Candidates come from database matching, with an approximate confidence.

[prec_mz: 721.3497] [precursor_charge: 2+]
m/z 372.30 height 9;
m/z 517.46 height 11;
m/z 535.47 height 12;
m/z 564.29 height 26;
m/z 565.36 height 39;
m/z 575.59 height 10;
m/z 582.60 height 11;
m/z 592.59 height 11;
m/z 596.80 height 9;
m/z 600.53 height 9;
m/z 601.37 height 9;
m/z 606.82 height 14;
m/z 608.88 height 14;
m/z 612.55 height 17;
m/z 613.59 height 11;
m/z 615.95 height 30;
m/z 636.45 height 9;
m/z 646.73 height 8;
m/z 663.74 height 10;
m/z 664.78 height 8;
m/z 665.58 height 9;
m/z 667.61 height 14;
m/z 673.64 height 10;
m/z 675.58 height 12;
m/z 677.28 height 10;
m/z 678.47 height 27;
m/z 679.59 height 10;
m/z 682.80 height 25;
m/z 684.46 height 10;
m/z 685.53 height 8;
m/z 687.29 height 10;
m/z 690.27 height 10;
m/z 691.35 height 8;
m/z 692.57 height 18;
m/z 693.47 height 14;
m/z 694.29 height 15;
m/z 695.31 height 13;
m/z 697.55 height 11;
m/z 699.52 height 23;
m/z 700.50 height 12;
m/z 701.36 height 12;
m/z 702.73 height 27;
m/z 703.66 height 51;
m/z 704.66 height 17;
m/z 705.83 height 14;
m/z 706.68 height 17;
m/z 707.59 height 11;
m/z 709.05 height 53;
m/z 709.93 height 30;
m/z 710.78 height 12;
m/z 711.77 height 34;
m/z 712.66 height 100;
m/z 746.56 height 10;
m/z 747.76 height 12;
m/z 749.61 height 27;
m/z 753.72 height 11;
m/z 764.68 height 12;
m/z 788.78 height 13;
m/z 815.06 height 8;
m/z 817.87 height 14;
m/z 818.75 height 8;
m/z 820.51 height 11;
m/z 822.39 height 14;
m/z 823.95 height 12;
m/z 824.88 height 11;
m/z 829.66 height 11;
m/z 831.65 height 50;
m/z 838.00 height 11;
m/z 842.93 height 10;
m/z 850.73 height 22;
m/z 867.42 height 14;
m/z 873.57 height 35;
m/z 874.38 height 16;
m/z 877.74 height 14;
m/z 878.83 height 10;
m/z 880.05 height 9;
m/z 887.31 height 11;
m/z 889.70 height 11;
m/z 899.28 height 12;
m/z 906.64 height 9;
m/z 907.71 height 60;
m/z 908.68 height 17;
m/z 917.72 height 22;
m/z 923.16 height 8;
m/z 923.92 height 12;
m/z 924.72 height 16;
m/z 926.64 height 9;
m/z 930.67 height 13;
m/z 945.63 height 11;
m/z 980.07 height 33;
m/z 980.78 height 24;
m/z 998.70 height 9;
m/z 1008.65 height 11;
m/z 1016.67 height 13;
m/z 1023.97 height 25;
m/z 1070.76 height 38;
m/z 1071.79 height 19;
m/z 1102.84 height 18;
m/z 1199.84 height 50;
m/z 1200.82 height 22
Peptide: LEEYGTAIMDATK
Confidence: 99%
Modified residues: none; Molecular formula: C62H100N14O23S; Calculated monoisotopic mass: 1440.6806 Da; Intensity explained: 31%; Bond coverage: 8 of 12; Precursor neutral mass: 1440.685 Da; Order taken from the database: L1-E2, D10-K13
Fragment annotation: 372.30 = b3 | 517.46 = b4-H2O | 535.47 = b4 | 565.36 = y5 | 592.59 = b5 | 675.58 = b6-H2O | 678.47 = y6 | 679.59 = y6 M+1 | 712.66 = parent-H2O²⁺ | 746.56 = b7-H2O | 749.61 = y7 | 764.68 = b7 | 850.73 = y8 | 877.74 = b8 | 878.83 = b8 M+1 | 907.71 = y9 | 908.68 = y9 M+1 | 1008.65 = b9 | 1070.76 = y10 | 1071.79 = y10 M+1 | 1199.84 = y11 | 1200.82 = y11 M+1

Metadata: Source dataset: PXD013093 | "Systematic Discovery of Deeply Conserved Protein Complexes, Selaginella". Species: Selaginella moellendorffii. The proteins underwent trypsin digestion. Measurements were performed with Orbitrap Fusion Lumos as the instrument. Fragment tolerance: 0.5 m/z.